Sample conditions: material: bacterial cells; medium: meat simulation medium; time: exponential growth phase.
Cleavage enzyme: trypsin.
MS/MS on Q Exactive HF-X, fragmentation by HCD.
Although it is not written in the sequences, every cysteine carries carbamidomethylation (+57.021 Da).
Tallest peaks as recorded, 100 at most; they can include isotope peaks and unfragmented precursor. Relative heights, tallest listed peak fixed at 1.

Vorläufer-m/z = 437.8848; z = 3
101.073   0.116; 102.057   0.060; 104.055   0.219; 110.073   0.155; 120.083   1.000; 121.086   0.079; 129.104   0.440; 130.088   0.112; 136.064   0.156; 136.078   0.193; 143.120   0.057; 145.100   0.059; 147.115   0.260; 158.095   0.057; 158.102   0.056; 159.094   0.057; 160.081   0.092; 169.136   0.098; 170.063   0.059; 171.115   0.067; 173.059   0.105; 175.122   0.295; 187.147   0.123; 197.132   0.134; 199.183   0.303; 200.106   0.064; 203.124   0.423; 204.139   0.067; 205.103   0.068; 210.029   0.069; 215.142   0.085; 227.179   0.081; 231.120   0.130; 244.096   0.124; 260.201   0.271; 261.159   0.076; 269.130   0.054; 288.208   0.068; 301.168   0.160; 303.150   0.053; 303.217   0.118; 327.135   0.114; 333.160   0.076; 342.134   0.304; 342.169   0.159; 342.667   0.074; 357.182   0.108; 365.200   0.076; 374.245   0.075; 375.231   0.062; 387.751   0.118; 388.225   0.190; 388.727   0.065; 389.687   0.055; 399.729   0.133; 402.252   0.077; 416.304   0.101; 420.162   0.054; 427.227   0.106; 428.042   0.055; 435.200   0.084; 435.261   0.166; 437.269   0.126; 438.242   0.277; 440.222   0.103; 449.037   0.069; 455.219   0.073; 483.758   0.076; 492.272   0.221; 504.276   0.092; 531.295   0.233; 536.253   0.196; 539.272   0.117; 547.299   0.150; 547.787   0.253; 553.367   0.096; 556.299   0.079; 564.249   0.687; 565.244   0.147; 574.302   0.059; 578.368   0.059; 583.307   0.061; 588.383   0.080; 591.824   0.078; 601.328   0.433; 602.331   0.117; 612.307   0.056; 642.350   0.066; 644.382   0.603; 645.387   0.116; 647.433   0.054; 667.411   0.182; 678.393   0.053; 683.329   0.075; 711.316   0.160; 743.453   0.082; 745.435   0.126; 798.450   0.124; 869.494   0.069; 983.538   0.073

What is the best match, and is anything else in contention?
* YRDEFPEDIK | almost certain

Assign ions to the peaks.
immonium E 102.057, immonium F 120.083, immonium F M+1 121.086, y1-H2O 129.104, y1-NH3 130.088, immonium Y 136.078, y1 147.115, y2 260.201, y5++ 301.168, b2-NH3 303.150, internal PED 342.134, y3 375.231, b3 435.200, internal PEDI 455.219, y4 504.276, a4 536.253, b4 564.249, y5 601.328, y5 M+1 602.331, a5 683.329, b5 711.316